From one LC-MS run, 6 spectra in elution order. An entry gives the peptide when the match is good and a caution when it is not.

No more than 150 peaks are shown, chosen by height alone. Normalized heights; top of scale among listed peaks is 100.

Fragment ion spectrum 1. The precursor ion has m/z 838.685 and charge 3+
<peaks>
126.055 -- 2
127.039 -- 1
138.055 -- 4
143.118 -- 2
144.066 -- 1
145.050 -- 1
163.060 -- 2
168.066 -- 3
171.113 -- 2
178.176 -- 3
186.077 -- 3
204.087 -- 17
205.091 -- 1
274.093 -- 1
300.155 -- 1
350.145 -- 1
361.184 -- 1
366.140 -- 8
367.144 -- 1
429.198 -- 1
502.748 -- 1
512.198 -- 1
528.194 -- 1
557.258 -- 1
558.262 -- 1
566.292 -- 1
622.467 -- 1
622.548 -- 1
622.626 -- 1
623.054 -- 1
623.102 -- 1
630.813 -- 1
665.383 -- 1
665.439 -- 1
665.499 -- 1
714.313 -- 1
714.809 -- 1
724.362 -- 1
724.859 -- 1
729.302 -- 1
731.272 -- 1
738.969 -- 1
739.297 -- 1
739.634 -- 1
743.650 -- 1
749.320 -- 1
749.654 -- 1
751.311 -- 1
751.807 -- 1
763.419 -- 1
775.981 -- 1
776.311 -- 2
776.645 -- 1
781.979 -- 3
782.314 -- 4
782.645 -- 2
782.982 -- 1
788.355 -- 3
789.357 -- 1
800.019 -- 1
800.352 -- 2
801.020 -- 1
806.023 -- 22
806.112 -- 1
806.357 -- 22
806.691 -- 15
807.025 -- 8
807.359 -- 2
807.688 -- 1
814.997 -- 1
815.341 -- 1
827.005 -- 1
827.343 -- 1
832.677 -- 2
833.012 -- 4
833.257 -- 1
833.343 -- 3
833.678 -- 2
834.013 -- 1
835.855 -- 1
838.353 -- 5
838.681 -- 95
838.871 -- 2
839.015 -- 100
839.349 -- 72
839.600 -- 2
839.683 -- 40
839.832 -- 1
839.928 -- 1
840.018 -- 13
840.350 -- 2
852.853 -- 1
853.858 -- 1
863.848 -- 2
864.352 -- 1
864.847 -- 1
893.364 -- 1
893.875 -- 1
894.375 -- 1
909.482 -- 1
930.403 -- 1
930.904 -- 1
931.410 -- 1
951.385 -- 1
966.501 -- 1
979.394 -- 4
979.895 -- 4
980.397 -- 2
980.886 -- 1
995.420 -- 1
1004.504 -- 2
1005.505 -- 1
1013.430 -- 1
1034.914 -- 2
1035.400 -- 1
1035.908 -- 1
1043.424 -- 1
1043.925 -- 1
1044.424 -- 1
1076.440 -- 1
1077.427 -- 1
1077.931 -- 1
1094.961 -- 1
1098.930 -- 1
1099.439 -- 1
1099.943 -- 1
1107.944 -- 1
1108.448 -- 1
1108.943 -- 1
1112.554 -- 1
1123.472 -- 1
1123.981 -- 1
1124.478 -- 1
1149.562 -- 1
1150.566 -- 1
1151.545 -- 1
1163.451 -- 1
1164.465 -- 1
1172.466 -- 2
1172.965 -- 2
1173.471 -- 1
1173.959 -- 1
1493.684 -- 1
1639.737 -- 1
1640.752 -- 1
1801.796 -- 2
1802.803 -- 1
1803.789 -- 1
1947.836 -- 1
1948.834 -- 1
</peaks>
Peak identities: y3 at 361.184, y8 at 788.355, y11 2+ at 566.292, y12 2+ at 630.813, y13 2+ at 714.313, y15 2+ at 835.855, y16 2+ at 893.364, y18 2+ at 979.394, y19 2+ at 1043.424, y20 2+ at 1107.944, y20 3+ at 738.969, y21 2+ at 1172.466, y21 3+ at 781.979, b2 at 171.113, b3 at 300.155, b4 at 429.198, b5 at 557.258, b7 at 729.302, b15 2+ at 863.848, b20 2+ at 1077.427, y18-H3PO4 2+ at 930.403, y19-NH3 2+ at 1034.914, y20-H2O 2+ at 1098.930, y21-H3PO4 2+ at 1123.472, y21-H2O 2+ at 1163.451, a2 at 143.118, p-H3PO4 3+ at 806.023, p-H2O 3+ at 832.677, p-NH3 3+ at 833.012, p 3+ at 838.681, b5 isotope at 558.262, y13 2+ isotope at 714.809, y21 3+ isotope at 782.314, y21 3+ 2nd isotope at 782.645, y21 3+ 3rd isotope at 782.982, y8 isotope at 789.357, p-H3PO4 3+ isotope at 806.357, p-H3PO4 3+ 2nd isotope at 806.691, p-H3PO4 3+ 3rd isotope at 807.025, p-NH3 3+ isotope at 833.343, p-NH3 3+ 2nd isotope at 833.678, p-NH3 3+ 3rd isotope at 834.013, p 3+ isotope at 839.015, p 3+ 2nd isotope at 839.349, p 3+ 3rd isotope at 839.683, b15 2+ isotope at 864.352, b15 2+ 2nd isotope at 864.847, y18-H3PO4 2+ isotope at 930.904, y18-H3PO4 2+ 2nd isotope at 931.410, y18 2+ isotope at 979.895, y18 2+ 2nd isotope at 980.397, y19 2+ isotope at 1043.925, y19 2+ 2nd isotope at 1044.424, b20 2+ isotope at 1077.931, y20-H2O 2+ isotope at 1099.439, y20-H2O 2+ 2nd isotope at 1099.943, y20 2+ isotope at 1108.448, y20 2+ 2nd isotope at 1108.943, y21-H3PO4 2+ isotope at 1123.981, y21-H3PO4 2+ 2nd isotope at 1124.478, y21 2+ isotope at 1172.965, y21 2+ 2nd isotope at 1173.471
Plausible peptides:
#1 AVEEQGDDQDS(ph)EKSKPAGSDGER (highly likely, 95%)
Mods: phosphorylation on S11
Elemental formula: C95H153N30O48P
Protein match: Heterogeneous nuclear ribonucleoprotein U-like protein 2 (Hnrnpul2, Q00PI9)

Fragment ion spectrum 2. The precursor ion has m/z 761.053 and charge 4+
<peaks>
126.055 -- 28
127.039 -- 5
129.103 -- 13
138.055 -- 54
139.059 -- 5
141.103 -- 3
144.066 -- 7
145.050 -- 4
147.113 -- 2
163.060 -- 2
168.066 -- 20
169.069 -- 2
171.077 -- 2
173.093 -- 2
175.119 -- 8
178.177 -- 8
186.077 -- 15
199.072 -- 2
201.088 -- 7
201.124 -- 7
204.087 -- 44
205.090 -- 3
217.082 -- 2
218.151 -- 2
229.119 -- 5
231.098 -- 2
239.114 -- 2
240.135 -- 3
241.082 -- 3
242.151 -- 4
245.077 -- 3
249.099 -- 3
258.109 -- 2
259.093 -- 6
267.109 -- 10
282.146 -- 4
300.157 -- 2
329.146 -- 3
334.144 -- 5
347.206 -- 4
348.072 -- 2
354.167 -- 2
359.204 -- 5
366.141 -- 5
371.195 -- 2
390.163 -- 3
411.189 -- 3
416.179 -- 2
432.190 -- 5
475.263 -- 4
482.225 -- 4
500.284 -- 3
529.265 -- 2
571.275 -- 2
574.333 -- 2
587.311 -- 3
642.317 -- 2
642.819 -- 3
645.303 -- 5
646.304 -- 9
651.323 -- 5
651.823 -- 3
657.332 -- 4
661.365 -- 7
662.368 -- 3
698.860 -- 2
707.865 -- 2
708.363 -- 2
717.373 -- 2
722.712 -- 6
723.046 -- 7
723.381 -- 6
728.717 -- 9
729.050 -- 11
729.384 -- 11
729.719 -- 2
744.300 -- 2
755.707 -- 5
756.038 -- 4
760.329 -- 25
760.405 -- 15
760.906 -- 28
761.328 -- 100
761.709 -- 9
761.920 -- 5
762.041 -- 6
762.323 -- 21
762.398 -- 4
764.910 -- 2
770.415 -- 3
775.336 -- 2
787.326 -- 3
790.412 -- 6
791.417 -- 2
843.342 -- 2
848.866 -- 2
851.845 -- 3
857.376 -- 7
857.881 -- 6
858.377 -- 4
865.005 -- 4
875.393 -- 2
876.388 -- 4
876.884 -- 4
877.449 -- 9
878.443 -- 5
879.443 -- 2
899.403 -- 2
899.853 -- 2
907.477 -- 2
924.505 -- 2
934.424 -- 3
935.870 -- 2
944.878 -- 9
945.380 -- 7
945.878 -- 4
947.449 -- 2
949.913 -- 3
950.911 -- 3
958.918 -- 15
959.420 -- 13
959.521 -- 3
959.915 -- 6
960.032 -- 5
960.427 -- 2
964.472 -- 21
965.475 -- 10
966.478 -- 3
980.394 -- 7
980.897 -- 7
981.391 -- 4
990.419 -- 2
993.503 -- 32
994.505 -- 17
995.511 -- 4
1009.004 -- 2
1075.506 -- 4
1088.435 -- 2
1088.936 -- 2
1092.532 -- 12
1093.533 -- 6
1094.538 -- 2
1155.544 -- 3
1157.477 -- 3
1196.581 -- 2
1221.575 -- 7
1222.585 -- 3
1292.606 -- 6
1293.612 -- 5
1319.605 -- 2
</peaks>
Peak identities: y1 at 175.119, y8 at 934.424, y13 2+ at 787.326, y14 2+ at 851.845, y16 2+ at 944.878, y17 2+ at 980.394, y19 2+ at 1088.435, y5-H2O at 657.332, y16-H2O 2+ at 935.870, y16 2+ isotope at 945.380, y16 2+ 2nd isotope at 945.878, y17 2+ isotope at 980.897, y17 2+ 2nd isotope at 981.391, y19 2+ isotope at 1088.936
Plausible peptides:
#1 M(ox)ANDSTETSEAGEEEEDHEGDSENKER (highly likely, 90%)
Mods: oxidation on M1
Elemental formula: C115H177N35O60S

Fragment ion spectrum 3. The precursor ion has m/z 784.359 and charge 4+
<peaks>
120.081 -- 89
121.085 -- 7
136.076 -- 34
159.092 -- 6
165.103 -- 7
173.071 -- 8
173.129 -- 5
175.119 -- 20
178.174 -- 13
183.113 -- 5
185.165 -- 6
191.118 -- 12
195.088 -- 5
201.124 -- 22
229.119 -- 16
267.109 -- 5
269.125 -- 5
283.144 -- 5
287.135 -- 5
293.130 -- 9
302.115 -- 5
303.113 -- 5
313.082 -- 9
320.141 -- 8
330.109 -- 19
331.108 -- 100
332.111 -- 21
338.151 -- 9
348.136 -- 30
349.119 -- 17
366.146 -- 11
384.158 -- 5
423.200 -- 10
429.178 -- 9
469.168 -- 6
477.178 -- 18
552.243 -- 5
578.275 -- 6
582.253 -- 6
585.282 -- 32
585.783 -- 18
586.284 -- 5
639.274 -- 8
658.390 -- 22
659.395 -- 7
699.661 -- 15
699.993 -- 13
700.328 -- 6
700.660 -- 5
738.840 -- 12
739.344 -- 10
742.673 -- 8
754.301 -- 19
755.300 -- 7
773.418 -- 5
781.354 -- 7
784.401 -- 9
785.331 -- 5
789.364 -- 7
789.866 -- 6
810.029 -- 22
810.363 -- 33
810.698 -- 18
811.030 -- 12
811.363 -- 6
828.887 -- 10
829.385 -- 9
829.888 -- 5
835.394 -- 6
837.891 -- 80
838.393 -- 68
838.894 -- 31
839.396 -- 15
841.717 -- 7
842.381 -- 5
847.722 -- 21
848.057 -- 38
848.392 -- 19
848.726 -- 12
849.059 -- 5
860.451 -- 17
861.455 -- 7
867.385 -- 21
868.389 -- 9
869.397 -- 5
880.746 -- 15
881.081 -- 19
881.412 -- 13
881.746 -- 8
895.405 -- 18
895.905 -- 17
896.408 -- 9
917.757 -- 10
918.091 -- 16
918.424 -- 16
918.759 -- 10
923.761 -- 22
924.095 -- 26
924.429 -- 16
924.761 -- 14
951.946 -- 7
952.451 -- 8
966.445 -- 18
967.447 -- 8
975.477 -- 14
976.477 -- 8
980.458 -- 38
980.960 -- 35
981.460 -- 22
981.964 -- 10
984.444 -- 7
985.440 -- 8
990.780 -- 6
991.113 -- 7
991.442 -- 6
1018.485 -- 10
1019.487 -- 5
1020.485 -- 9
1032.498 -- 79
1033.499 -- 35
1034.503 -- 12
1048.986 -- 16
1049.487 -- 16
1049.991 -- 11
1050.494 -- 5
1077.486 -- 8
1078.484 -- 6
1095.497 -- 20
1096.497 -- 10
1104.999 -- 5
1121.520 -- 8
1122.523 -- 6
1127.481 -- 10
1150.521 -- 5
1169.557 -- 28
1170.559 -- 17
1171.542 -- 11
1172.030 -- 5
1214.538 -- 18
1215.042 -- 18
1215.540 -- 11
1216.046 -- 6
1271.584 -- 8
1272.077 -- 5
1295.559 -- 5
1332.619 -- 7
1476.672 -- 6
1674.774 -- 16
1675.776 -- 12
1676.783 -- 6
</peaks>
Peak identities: none made
Plausible peptides: unidentified

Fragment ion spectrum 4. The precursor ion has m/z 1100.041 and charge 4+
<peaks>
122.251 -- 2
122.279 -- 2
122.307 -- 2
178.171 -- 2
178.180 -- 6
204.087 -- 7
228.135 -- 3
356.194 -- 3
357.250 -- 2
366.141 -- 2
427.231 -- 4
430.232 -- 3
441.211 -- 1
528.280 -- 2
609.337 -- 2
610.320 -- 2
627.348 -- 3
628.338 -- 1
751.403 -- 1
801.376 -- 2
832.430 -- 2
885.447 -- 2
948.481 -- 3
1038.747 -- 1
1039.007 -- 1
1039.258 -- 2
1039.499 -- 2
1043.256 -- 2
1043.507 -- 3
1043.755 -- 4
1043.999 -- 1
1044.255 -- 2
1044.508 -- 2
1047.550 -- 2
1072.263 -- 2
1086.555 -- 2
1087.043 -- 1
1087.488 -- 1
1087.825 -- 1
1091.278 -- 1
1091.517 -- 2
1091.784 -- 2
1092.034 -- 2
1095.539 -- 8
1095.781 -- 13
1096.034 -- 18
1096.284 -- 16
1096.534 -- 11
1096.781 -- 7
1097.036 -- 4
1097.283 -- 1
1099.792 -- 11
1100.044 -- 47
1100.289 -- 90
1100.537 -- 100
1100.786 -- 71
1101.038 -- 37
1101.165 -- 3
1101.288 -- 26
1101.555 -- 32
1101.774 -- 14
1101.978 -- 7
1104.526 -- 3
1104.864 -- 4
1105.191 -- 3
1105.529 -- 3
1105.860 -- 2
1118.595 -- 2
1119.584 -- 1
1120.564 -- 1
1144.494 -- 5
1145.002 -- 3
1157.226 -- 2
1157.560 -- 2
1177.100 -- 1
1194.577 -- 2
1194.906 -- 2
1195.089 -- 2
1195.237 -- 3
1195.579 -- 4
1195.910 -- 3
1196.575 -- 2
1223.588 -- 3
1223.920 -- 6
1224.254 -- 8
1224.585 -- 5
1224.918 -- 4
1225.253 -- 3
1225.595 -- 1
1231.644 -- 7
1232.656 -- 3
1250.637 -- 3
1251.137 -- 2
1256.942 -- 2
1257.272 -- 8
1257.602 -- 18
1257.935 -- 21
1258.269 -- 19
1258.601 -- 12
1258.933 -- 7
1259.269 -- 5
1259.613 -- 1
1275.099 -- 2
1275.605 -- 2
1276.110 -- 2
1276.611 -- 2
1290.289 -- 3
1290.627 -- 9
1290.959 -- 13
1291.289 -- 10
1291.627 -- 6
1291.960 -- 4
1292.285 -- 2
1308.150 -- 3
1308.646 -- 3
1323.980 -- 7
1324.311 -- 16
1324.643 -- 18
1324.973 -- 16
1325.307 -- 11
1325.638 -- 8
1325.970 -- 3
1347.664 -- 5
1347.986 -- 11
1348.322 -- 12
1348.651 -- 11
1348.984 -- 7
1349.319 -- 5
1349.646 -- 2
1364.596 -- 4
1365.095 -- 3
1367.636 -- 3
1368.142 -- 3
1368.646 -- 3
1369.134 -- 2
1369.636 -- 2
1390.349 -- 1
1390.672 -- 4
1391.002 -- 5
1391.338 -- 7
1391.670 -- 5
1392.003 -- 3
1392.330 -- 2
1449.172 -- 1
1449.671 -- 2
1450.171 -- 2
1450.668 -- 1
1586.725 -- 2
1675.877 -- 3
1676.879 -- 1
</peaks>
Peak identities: y3 at 357.250, y19 2+ at 1087.043, y22 2+ at 1275.099, y24 2+ at 1367.636, y25 2+ at 1449.172, y29 3+ at 1104.526, y34 3+ at 1290.627, y37 3+ at 1390.672, y37 4+ at 1043.256, b2 at 228.135, b3 at 356.194, b4 at 427.231, b5 at 528.280, b6 at 627.348, b10 at 1086.555, b15 2+ at 832.430, b6-H2O at 609.337, b6-NH3 at 610.320, b12-NH3 at 1223.588, p-H2O 4+ at 1095.539, p-NH3 4+ at 1095.781, y37 4+ isotope at 1043.507, y37 4+ 2nd isotope at 1043.755, y37 4+ 3rd isotope at 1043.999, p-NH3 4+ isotope at 1096.034, p-NH3 4+ 2nd isotope at 1096.284, p-NH3 4+ 3rd isotope at 1096.534, y29 3+ isotope at 1104.864, y29 3+ 2nd isotope at 1105.191, y29 3+ 3rd isotope at 1105.529, y22 2+ isotope at 1275.605, y22 2+ 2nd isotope at 1276.110, y22 2+ 3rd isotope at 1276.611, y34 3+ isotope at 1290.959, y34 3+ 2nd isotope at 1291.289, y34 3+ 3rd isotope at 1291.627, y24 2+ isotope at 1368.142, y24 2+ 2nd isotope at 1368.646, y37 3+ isotope at 1391.002, y37 3+ 2nd isotope at 1391.338, y37 3+ 3rd isotope at 1391.670, y25 2+ isotope at 1449.671, y25 2+ 2nd isotope at 1450.171, y25 2+ 3rd isotope at 1450.668
Plausible peptides:
#1 LNQATVTSN(deam)RPGLFYGQC(cam)SEIC(cam)GSN(deam)HSFMPIVLEMVPLK (less likely, 35%)
#2 LNQATVTSNRPGLFYGQ(deam)C(cam)SEIC(cam)GSNHSFMPIVLEMVPLK via the M+1 peak (less likely, 35%)
#3 LNQATVTSN(deam)RPGLFYGQ(deam)C(cam)SEIC(cam)GSNHSFMPIVLEMVPLK (less likely, 5%)

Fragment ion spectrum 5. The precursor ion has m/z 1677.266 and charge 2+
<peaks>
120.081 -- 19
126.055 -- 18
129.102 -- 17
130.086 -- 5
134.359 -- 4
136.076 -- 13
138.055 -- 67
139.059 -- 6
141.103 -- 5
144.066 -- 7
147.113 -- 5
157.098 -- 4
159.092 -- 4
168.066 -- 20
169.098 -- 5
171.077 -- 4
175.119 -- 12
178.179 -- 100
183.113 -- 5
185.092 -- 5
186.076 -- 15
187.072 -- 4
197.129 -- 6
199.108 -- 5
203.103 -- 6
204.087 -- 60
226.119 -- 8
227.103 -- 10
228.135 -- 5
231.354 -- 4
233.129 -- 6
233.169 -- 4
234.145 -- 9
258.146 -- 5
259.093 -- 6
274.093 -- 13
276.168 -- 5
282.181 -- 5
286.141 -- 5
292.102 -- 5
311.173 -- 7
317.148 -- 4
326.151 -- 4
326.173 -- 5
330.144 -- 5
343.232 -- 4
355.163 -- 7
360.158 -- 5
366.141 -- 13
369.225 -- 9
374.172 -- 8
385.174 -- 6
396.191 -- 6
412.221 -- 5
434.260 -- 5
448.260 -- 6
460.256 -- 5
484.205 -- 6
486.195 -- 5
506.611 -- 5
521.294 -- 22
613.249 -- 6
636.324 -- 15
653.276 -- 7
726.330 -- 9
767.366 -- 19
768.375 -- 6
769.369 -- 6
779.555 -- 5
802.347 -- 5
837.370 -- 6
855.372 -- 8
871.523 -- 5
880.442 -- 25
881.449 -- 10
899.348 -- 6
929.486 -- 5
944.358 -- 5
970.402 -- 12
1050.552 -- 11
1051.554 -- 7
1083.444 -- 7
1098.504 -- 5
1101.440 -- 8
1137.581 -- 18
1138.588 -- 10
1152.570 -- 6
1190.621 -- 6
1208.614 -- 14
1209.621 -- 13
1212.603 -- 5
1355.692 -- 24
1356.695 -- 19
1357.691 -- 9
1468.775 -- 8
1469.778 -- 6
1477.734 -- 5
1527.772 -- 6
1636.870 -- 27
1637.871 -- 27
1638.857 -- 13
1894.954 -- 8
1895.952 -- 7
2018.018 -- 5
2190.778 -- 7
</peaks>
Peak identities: y1 at 147.113, y2 at 234.145, y4 at 434.260, y5 at 521.294, y6 at 636.324, y7 at 767.366, y8 at 880.442, y10 at 1050.552, y11 at 1137.581, y12 at 1208.614, y13 at 1355.692, y14 at 1468.775, y16 at 1636.870, y19 at 1894.954, b2 at 203.103, y1-H2O at 129.102, y1-NH3 at 130.086, y12-H2O at 1190.621, b2-H2O at 185.092, b3-H2O at 286.141, internal SGI at 258.146, internal PAI at 282.181, internal DML at 360.158, internal MLE at 374.172, imm F at 120.081, y7 isotope at 768.375, y8 isotope at 881.449, y10 isotope at 1051.554, y11 isotope at 1138.588, y12 isotope at 1209.621, y13 isotope at 1356.695, y13 2nd isotope at 1357.691, y14 isotope at 1469.778, y16 isotope at 1637.871, y19 isotope at 1895.952
Plausible peptides:
#1 TTTS(ph)EELEDMLESGNPAIFASGIIMDSSISK (about even, 40%)
#2 TTT(ph)SEELEDMLESGNPAIFASGIIMDSSISK (less likely, 30%)
#3 TTTSEELEDMLES(ph)GNPAIFASGIIMDSSISK (less likely, 15%)
#4 T(ph)TTSEELEDMLESGNPAIFASGIIMDSSISK (less likely, 10%)
The site of the modification is ambiguous.

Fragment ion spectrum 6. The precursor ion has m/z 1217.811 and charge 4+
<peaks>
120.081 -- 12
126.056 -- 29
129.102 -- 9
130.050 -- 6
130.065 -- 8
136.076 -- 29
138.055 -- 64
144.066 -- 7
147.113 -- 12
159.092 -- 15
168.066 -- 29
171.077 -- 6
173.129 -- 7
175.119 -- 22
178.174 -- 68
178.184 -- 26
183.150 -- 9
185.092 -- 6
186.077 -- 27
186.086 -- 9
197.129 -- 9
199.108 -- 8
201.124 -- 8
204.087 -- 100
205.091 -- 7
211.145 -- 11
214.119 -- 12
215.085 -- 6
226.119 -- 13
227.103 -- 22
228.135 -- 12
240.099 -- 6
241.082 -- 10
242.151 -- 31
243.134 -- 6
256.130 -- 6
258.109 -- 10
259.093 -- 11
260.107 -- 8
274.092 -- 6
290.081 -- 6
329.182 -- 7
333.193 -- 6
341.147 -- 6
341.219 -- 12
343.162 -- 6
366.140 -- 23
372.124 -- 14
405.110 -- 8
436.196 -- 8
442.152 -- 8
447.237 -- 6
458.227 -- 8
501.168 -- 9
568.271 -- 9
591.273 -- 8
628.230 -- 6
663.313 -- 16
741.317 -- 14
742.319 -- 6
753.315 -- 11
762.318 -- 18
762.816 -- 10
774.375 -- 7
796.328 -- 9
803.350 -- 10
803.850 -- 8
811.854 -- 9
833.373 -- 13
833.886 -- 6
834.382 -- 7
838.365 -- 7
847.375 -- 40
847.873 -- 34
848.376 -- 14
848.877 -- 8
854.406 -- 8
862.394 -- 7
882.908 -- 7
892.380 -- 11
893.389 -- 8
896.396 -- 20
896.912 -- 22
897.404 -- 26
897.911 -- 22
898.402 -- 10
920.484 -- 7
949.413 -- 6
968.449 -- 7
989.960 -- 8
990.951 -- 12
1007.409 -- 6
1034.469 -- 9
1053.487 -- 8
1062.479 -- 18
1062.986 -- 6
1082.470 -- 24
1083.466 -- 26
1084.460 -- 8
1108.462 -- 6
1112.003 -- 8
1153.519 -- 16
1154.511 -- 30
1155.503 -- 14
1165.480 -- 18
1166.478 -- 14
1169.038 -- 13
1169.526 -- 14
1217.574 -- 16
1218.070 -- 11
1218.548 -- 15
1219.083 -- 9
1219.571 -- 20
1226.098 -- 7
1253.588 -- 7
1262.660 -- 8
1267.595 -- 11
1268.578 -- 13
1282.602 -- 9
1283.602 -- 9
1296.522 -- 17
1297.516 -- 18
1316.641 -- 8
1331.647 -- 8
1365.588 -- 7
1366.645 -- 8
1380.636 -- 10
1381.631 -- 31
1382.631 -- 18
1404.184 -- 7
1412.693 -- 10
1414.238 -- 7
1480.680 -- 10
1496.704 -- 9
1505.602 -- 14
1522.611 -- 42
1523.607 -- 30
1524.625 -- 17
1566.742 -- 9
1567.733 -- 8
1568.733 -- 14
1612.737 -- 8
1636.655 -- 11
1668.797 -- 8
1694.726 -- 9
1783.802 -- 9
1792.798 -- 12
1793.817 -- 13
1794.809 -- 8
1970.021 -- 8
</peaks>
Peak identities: none made
Plausible peptides: not identified

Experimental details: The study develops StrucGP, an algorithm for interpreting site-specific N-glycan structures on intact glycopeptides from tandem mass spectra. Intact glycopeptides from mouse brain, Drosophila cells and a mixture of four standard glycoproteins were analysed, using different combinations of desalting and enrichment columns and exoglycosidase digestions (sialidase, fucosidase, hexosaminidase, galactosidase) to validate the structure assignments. Recorded for this sample: organism: Mus musculus; material: brain; treatment: untreated; extract: MAX glycopeptide enrichment. The sample was digested using trypsin. Peptides were fragmented with HCD and the spectra were recorded on Orbitrap Fusion Lumos.